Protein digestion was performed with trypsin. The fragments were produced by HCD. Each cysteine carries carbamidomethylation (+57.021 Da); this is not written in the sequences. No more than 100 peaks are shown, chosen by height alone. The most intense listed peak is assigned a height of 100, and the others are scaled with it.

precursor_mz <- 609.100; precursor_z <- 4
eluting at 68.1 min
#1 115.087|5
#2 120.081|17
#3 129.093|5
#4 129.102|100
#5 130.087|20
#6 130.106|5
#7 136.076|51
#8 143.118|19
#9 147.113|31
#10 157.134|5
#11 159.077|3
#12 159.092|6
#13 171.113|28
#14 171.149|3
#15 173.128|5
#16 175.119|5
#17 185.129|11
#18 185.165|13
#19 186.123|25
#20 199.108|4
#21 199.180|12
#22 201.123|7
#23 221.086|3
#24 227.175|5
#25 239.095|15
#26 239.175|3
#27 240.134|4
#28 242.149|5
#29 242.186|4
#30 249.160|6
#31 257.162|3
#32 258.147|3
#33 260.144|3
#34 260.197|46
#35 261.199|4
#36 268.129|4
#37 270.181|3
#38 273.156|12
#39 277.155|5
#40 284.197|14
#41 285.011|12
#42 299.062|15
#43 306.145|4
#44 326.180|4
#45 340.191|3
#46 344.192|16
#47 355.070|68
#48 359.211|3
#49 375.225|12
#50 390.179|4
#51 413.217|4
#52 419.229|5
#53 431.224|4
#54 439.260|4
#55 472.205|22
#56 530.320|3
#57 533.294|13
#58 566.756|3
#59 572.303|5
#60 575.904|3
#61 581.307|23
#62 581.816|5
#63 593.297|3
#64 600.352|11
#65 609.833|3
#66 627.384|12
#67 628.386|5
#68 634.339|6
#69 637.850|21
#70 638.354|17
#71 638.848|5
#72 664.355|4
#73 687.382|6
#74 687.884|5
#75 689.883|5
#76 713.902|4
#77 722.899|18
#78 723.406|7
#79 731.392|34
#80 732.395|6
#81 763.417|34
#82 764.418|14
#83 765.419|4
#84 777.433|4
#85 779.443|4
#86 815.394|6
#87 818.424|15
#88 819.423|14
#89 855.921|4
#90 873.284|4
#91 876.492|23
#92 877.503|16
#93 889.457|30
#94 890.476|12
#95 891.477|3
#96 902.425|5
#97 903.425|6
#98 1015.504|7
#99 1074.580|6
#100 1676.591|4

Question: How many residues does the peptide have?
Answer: Length: 24 residues.

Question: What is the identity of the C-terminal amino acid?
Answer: It is lysine (K).

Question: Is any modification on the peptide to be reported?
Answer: No modifications to list.

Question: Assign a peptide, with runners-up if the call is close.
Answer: {"MKVVAAYLLAVLSGKASPTSADIK": 0.99}

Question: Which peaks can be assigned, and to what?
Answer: 129.10 is y1-H2O; 130.09 is y1-NH3; 130.11 is y1-H2O isotope; 136.08 is imm. Y; 147.11 is y1; 242.15 is int VAA; 242.19 is y2-H2O; 257.16 is int GKA; 258.15 is y5-H2O++; 260.14 is b2; 260.20 is y2; 261.20 is y2 isotope; 270.18 is int VVA; 273.16 is int SGK; 284.20 is int LAV; 306.15 is int AAY; 344.19 is int SGKA; 359.21 is b3; 375.23 is y3; 419.23 is int AAYL; 472.21 is int PTSAD; 533.29 is y5; 572.30 is y12-H2O++; 581.31 is y12++; 600.35 is b6; 634.34 is y6; 637.85 is y13++; 638.35 is y13++ isotope; 687.38 is y14++; 687.88 is y14++ isotope; 713.90 is y15-H2O++; 722.90 is y15++; 723.41 is y15++ isotope; 731.39 is y7; 732.40 is y7 isotope; 763.42 is b7; 764.42 is b7 isotope; 765.42 is b7 2nd isotope; 779.44 is y16++; 818.42 is y8; 819.42 is y8 isotope; 876.49 is b8; 877.50 is b8 isotope; 889.46 is y9; 1074.58 is y11

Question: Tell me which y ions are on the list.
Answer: y1, y2, y3, y5, y6, y7, y8, y9, y11, y12, y13, y14, y15 and y16.